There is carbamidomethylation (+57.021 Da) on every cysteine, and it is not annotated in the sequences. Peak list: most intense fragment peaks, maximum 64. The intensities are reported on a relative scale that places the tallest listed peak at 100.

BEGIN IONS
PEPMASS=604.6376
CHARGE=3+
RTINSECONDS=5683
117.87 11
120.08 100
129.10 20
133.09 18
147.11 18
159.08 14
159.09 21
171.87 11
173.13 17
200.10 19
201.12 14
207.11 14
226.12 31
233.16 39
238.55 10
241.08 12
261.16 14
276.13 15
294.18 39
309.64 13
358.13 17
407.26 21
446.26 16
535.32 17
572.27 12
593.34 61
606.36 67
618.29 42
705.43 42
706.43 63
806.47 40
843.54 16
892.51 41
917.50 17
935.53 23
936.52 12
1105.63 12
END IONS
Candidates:
1. IFQNDMQETVAQLFK (almost certain, 99%)
Mods: none
Chemical formula: C81H126N20O25S
Precursor mass error: -0.8 ppm
Matched intensity: 60%
Cleavages seen: 10 of 14
Matched peaks: Imm-F 120.08, y_1-H2O 129.10, y_1 147.11, internal TV-CO 173.13, internal AQ 200.10, internal TV 201.12, a_2 233.16, b_2 261.16, internal FQ 276.13, y_2 294.18, internal QND 358.13, y_3 407.26, y_4 535.32, y_5 606.36, b_5 618.29, y_6 705.43, y_7 806.47, y_8-H2O 917.50, y_8 935.53

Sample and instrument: Sample source (organism): Homo sapiens. Digestion of the proteins employed trypsin. Tandem mass spectra were obtained by HCD.